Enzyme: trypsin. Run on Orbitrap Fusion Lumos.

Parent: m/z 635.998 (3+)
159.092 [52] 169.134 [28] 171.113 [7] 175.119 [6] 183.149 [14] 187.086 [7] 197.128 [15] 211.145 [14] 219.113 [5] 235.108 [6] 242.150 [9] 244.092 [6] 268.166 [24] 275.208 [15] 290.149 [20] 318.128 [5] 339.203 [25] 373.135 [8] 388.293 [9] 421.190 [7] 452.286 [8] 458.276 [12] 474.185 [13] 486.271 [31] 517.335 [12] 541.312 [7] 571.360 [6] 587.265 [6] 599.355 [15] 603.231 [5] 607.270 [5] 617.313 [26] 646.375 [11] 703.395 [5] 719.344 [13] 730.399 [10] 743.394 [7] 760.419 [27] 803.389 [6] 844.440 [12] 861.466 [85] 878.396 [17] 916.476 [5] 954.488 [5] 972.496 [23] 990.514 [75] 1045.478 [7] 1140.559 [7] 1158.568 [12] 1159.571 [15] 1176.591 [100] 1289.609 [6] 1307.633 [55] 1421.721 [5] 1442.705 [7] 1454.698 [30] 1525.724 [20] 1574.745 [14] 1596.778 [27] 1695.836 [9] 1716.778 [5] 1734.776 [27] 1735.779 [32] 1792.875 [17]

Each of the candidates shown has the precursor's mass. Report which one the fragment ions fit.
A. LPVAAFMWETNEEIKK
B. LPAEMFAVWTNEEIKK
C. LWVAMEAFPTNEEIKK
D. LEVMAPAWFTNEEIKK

(A)

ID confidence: 0.99
Peak annotations:
y9 1176.59
y7 861.47
y8 990.51
y10 1307.63
immonium W 159.09
internal-PVAAF 486.27
y11 1454.70
internal-PV-CO 169.13
y13 1596.78
y6 760.42
internal-PVAAFM 617.31
internal-PVAA 339.20
internal-PVA 268.17
y8-H2O 972.50
y12 1525.72
internal-AAF 290.15
y15 1792.88
y2 275.21
internal-PV 197.13
y9-NH3 1159.57
b6 599.36
b2 211.15
a2 183.15
y11-NH3++ 719.34
internal-ETNE 474.19
y7-NH3 844.44
y4 517.34
y9-H2O 1158.57
y5 646.38
b7 730.40
y3 388.29
y14 1695.84
internal-VAA 242.15
internal-NEE 373.14
b5 452.29
internal-AAFM 421.19
internal-VA 171.11
y6-NH3 743.39
y10-H2O 1289.61
internal-NE 244.09
a6 571.36
internal-MW 318.13
b8 916.48
internal-AF 219.11